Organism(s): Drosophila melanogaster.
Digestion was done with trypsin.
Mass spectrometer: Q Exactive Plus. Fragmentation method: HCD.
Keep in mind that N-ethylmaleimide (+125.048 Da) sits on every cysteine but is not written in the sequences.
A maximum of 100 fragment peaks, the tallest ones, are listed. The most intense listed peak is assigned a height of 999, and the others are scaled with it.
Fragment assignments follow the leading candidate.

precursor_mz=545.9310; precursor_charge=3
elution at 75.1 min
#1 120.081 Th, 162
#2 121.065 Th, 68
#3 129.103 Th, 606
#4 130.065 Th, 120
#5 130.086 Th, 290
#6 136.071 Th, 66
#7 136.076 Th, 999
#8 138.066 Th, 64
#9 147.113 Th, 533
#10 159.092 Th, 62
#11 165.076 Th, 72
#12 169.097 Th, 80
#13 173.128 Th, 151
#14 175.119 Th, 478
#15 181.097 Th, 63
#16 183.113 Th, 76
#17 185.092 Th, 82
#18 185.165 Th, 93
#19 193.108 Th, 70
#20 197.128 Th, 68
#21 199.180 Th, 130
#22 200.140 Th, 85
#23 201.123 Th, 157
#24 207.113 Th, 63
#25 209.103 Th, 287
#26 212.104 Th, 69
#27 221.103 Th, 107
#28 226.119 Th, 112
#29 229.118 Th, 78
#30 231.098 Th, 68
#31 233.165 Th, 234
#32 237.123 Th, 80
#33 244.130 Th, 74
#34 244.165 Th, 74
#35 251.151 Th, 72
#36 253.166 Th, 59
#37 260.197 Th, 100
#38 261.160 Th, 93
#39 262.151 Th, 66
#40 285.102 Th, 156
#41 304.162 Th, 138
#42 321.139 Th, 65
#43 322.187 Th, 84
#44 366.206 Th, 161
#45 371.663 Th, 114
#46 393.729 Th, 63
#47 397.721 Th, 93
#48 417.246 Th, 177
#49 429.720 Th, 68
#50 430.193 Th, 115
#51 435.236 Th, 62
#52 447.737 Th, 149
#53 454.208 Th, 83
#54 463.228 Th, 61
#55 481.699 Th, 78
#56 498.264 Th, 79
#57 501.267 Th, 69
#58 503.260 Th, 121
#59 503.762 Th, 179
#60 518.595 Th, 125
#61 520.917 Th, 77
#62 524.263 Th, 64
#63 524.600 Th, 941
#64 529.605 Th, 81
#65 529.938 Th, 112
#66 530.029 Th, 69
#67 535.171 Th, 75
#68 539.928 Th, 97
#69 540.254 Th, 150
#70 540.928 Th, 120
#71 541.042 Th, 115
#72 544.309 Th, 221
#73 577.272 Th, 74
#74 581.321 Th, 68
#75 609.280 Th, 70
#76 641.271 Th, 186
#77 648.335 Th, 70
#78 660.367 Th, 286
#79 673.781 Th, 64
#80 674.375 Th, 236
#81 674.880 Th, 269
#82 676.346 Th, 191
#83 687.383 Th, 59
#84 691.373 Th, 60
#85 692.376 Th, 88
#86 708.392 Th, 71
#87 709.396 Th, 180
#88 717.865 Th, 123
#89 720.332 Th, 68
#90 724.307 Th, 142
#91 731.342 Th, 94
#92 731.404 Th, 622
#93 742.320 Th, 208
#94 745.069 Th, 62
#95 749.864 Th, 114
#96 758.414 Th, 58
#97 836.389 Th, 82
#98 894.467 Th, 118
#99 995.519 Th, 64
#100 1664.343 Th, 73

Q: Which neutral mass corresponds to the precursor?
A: 1634.771 Da, from (m/z − 1.00728) × 3.

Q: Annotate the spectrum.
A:
175.119,y1
304.162,y2
417.246,y3
660.367,y5
731.404,y6
366.206,y6++
894.467,y7
447.737,y7++
995.519,y8
498.264,y8++
676.346,y11++
749.864,y12++
285.102,b2
641.271,b5
321.139,b5++
742.320,b6
371.663,b6++
731.342,b12++
717.865,y12-CH4SO++
221.103,b2-CH4SO
463.228,b4-CH4SO
577.272,b5-CH4SO
724.307,b6-H2O
524.600,prec-CH4SO+++
539.928,prec-H2O+++
540.254,prec-NH3+++
136.076,imm Y

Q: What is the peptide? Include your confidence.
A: {"HM[Oxidation]ELNTYADKIER": "99%"}